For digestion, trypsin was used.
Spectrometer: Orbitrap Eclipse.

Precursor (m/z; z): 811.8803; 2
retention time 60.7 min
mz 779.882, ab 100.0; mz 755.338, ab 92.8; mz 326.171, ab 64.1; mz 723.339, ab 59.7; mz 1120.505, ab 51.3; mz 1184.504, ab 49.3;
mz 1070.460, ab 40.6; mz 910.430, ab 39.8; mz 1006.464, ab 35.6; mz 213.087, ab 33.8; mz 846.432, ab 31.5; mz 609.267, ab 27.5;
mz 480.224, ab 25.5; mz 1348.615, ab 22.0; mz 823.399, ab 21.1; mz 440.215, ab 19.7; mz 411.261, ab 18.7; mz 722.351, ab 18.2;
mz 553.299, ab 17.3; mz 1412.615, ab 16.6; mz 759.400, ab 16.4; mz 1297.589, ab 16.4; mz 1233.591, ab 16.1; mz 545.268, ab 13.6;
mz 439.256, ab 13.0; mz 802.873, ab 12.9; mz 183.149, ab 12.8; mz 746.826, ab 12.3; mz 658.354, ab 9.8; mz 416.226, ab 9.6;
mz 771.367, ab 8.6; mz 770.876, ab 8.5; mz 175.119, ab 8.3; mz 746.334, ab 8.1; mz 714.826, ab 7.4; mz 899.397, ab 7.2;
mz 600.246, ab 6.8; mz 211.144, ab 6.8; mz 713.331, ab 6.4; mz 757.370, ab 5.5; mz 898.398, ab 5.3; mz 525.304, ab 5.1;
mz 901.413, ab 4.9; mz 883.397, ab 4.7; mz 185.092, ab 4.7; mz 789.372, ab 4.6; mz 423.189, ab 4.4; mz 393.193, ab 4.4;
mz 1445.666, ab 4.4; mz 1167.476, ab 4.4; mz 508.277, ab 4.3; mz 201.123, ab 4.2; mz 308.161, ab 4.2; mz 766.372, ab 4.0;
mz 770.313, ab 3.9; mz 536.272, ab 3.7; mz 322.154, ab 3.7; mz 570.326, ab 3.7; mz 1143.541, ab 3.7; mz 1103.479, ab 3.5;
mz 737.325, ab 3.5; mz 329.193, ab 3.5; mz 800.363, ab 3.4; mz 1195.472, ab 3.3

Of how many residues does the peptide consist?
14 residues long.

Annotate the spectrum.
y1+: 175.119
y2+: 322.154
y3+: 393.193
y4+: 480.224
y5+: 609.267
y6+: 722.351
y7+: 823.399
y8+: 910.430
y9+: 1070.460
y10+: 1184.504
y11+: 1297.589
y12+: 1412.615
y13++: 755.338
b2+: 211.144
b3+: 326.171
b4+: 439.256
b5+: 553.299
b6+: 713.331
b7+: 800.363
b8+: 901.413
b10+: 1143.541
y3-CH4SO+: 329.193
y4-CH4SO+: 416.226
y5-CH4SO+: 545.268
y6-CH4SO+: 658.354
y7-CH4SO+: 759.400
y8-CH4SO+: 846.432
y9-CH4SO+: 1006.464
y10-CH4SO+: 1120.505
y10-NH3+: 1167.476
y11-CH4SO+: 1233.591
y12-CH4SO+: 1348.615
y13-CH4SO+: 1445.666
y13-CH4SO++: 723.339
y13-H2O++: 746.334
y13-NH3++: 746.826
b3-H2O+: 308.161
b5-NH3+: 536.272
b8-H2O+: 883.397
a2+: 183.149
a4+: 411.261
a5+: 525.304
prec-CH4SO++: 779.882
prec-H2O++: 802.873
internal-PD-CO: 185.092
internal-PD: 213.087
internal-PDLN: 440.215
internal-PDLNC(+57.02): 600.246

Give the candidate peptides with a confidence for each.
LPDLNC(+57.02)STIESAM(+15.99)R (confident)

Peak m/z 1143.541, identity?
m/z 1143.541 is b10+: the first 10 residues (LPDLNCSTIE), charge 1+.